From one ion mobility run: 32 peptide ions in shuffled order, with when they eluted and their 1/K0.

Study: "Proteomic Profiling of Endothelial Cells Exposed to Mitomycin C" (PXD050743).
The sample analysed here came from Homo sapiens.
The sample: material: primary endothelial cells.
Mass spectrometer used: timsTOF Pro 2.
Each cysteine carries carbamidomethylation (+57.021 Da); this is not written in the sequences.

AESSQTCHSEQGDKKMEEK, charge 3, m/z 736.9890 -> 1/K0 0.924, RT 5.4 min
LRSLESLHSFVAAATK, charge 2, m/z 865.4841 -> 1/K0 1.091, RT 34.8 min
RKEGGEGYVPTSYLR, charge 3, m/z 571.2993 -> 1/K0 0.810, RT 19.5 min
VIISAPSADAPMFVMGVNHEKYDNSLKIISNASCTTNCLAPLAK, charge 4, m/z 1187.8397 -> 1/K0 1.258, RT 54.6 min
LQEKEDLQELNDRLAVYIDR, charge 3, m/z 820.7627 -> 1/K0 0.962, RT 43.9 min
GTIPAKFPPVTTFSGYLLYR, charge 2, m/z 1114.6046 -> 1/K0 1.234, RT 56.9 min
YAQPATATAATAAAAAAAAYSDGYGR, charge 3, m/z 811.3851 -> 1/K0 1.060, RT 44.6 min
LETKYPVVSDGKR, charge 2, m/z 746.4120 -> 1/K0 0.981, RT 12.6 min
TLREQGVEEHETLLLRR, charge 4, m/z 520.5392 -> 1/K0 0.792, RT 19.6 min
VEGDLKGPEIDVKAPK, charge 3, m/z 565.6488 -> 1/K0 0.851, RT 21.2 min
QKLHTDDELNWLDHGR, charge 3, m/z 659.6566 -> 1/K0 0.897, RT 24.7 min
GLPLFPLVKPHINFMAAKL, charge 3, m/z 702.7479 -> 1/K0 0.951, RT 59.1 min
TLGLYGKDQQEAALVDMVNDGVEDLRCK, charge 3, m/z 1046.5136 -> 1/K0 1.220, RT 54.1 min
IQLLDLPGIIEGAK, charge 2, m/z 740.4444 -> 1/K0 1.001, RT 60.3 min
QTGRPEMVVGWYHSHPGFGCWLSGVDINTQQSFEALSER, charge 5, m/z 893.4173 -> 1/K0 1.012, RT 55.6 min
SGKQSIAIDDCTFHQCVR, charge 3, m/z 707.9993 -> 1/K0 0.916, RT 19.6 min
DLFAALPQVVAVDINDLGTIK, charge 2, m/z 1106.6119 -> 1/K0 1.229, RT 63.6 min
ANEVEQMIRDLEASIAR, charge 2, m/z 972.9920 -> 1/K0 1.184, RT 61.8 min
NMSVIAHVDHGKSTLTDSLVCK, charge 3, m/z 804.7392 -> 1/K0 0.981, RT 27.3 min
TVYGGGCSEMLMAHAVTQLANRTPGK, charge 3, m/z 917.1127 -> 1/K0 1.099, RT 42.4 min
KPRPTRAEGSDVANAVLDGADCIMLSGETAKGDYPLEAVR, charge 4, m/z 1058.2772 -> 1/K0 1.081, RT 51.4 min
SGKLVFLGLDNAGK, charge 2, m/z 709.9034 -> 1/K0 0.981, RT 36.2 min
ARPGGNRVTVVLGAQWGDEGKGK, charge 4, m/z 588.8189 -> 1/K0 0.907, RT 22.7 min
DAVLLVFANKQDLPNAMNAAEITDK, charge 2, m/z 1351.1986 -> 1/K0 1.382, RT 55.0 min
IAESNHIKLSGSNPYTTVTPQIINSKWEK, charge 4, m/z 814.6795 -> 1/K0 1.052, RT 36.5 min
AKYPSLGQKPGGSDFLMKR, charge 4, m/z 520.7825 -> 1/K0 0.832, RT 23.0 min
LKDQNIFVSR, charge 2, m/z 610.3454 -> 1/K0 0.929, RT 17.9 min
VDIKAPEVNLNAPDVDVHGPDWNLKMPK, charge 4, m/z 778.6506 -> 1/K0 1.000, RT 48.0 min
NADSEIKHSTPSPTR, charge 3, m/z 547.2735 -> 1/K0 0.859, RT 7.9 min
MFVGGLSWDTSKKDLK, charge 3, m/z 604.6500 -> 1/K0 0.878, RT 33.7 min
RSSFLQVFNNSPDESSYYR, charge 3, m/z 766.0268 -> 1/K0 0.905, RT 40.1 min
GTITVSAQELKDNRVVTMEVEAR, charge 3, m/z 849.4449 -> 1/K0 1.067, RT 34.3 min